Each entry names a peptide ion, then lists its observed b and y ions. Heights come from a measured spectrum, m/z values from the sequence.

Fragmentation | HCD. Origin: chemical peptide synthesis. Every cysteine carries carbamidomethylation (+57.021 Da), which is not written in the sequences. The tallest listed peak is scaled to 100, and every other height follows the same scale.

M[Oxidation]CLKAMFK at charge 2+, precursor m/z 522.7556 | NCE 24
147.113:100[y(1)] 294.181:53[y(2)] 308.073:53[b(2)] 376.169:7[b(6)^2]
421.157:42[b(3)] 425.222:15[y(3)] 449.238:13[y(7)^2] 449.703:7[b(7)^2]
496.259:36[y(4)] 549.252:4[b(4)] 620.289:15[b(5)] 624.354:42[y(5)]
737.438:62[y(6)] 751.330:45[b(6)] 897.469:40[y(7)] 898.398:53[b(7)]

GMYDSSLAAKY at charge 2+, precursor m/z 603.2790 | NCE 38
182.081:18[y(1)] 189.069:37[b(2)] 310.176:100[y(2)] 352.133:3[b(3)]
381.213:52[y(3)] 452.250:46[y(4)] 467.159:2[b(4)] 509.248:7[y(9)^2]
565.334:17[y(5)] 652.366:15[y(6)] 739.398:44[y(7)] 854.425:47[y(8)]
1017.489:31[y(9)]

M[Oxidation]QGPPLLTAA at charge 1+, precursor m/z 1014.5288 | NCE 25
276.101:5[b(2)] 333.123:7[b(3)] 585.361:7[y(6)] 640.312:43[b(6)]
682.413:100[y(7)] 739.435:56[y(8)] 753.396:89[b(7)] 854.444:37[b(8)]
925.481:40[b(9)]